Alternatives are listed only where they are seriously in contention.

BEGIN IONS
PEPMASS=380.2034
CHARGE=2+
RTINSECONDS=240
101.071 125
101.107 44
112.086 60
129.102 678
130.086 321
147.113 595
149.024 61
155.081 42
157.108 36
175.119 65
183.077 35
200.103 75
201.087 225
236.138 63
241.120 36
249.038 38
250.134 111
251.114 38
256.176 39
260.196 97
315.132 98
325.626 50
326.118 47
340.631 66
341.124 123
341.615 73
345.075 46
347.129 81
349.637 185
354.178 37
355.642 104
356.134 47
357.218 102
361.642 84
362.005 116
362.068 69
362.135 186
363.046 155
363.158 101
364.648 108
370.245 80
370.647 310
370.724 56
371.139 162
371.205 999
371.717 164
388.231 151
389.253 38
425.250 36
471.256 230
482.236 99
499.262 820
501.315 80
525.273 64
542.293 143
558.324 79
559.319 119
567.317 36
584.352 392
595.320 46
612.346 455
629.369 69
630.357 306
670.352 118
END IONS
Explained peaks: no ion series assigned
Call: unknown
Measured neutral mass: 758.392 Da

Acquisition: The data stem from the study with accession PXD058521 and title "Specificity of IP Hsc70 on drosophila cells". Origin (species): Drosophila melanogaster. Sample details: material: cells. For digestion, trypsin was used. MS2 spectra: HCD, acquired on Q Exactive HF.